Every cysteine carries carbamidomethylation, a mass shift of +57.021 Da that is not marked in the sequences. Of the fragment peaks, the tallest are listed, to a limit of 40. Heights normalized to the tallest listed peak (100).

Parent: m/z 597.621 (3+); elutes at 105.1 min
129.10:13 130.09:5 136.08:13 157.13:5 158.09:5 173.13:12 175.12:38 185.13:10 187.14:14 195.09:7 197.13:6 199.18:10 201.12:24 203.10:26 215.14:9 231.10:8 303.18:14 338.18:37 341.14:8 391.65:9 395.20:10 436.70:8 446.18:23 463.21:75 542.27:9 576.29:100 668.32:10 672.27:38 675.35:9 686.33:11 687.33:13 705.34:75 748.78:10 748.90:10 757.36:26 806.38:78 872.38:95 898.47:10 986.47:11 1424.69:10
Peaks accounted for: 576.29 y4; 872.38 b9; 806.38 y6; 705.34 y5; 463.21 y3; 175.12 y1; 338.18 b3; 757.36 b8; 203.10 internal-TE-CO; 201.12 b2; 446.18 y3-NH3; 303.18 y2; 187.14 internal-LT-CO; 687.33 y5-H2O; 173.13 a2; 686.33 b7; 668.32 b7-H2O; 395.20 b4; 542.27 b5; 215.14 internal-LT; 231.10 internal-TE; 436.70 b9++; 195.09 internal-HG; 197.13 internal-LT-H2O; 158.09 y1-NH3
Call: TVHGFSGADLTEICQR
Reliability: 0.99
Other possibilities: none
PTMs: only the fixed ones
Calculated monoisotopic mass: 1789.8417 Da
Explained intensity: 81%
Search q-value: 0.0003
Observed mass: 1789.841 Da

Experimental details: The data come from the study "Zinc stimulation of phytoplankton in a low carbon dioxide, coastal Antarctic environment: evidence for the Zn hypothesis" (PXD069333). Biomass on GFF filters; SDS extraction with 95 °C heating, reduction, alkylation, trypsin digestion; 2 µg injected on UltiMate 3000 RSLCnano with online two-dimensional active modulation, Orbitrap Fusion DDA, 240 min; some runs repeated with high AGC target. Recorded for this sample: organism: marine phytoplankton community (marine metagenome); material: seawater particulate biomass on GFF filter; setting: coastal Antarctic surface ocean, shipboard incubation; treatment: iron + zinc. Proteins were cut into peptides with trypsin. These spectra were measured on Orbitrap Fusion.